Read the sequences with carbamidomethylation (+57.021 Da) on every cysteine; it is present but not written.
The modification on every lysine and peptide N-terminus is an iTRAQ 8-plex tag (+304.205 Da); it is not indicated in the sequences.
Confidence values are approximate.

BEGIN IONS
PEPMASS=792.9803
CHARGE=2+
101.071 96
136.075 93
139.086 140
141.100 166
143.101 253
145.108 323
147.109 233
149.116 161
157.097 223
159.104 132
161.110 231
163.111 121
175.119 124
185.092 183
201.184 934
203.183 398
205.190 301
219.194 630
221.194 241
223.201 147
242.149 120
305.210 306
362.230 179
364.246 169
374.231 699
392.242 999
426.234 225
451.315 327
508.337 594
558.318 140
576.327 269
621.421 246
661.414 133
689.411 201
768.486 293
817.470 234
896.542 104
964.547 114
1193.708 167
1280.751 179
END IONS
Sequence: SPSIQFLGK
ID confidence: secure
Modifications: only the fixed ones
Calculated mass: 1583.9497 Da
Precursor mass error: -2.3 ppm
Share of listed intensity explained: 43%
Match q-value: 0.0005
Protein match: Lipoamide acyltransferase component of branched-chain alpha-keto acid dehydrogenase complex, mitochondrial (PHATRDRAFT_45557, B7FY32)
Neutral mass: 1583.946 Da
Annotated peaks:
m/z 451.315: y1
m/z 508.337: y2
m/z 621.421: y3
m/z 768.486: y4
m/z 896.542: y5
m/z 1193.708: y8
m/z 392.242: b1
m/z 576.327: b3
m/z 689.411: b4
m/z 817.470: b5
m/z 964.547: b6
m/z 558.318: b3-H2O
m/z 364.246: a1
m/z 661.414: a4
m/z 426.234: internal-PSIQ
m/z 101.071: Imm-Q
m/z 305.210: tag ion

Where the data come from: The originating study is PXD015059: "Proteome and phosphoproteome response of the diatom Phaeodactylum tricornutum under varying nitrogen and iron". The sample analysed here came from Phaeodactylum tricornutum. Proteolysis was carried out with trypsin. The experiment used LTQ Orbitrap Velos as its mass spectrometer.